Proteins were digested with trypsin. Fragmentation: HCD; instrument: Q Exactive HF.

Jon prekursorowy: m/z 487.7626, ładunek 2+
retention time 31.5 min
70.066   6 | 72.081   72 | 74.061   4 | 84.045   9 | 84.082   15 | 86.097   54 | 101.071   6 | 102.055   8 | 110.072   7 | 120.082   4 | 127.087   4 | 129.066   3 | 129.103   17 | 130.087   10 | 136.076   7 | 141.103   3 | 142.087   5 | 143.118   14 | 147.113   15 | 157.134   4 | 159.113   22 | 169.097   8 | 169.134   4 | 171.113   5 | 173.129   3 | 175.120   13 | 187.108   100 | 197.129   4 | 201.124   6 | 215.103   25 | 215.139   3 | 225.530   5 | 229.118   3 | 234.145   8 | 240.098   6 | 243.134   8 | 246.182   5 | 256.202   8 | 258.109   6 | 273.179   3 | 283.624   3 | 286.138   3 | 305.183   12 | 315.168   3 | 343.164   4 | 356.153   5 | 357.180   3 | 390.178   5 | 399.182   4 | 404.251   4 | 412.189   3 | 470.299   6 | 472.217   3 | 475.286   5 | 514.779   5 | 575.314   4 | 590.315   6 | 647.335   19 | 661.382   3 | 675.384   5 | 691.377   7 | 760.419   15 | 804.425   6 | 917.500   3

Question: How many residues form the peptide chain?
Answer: 10 amino acid residues.

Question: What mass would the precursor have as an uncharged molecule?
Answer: The value is 973.511 Da, the product of (m/z − 1.00728) and 2.

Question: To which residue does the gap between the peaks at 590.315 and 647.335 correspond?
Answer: The two peaks differ by 57.020; this matches glycine (G), residue mass 57.021.

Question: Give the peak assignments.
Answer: 147.11 -> y1, 234.15 -> y2, 305.18 -> y3, 404.25 -> y4, 475.29 -> y5, 590.32 -> y6, 647.34 -> y7, 760.42 -> y8, 215.10 -> b2, 129.10 -> y1-H2O, 130.09 -> y1-NH3, 315.17 -> y7-H2O²⁺, 187.11 -> a2, 143.12 -> int LG-CO, 171.11 -> int LG, 286.14 -> int LGD, 343.16 -> int GDAV, 357.18 -> int LGDA, 72.08 -> imm(V), 84.08 -> imm(K-NH3), 86.10 -> imm(L/I)

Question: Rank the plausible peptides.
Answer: DVLGDAVASK (secure, 99%)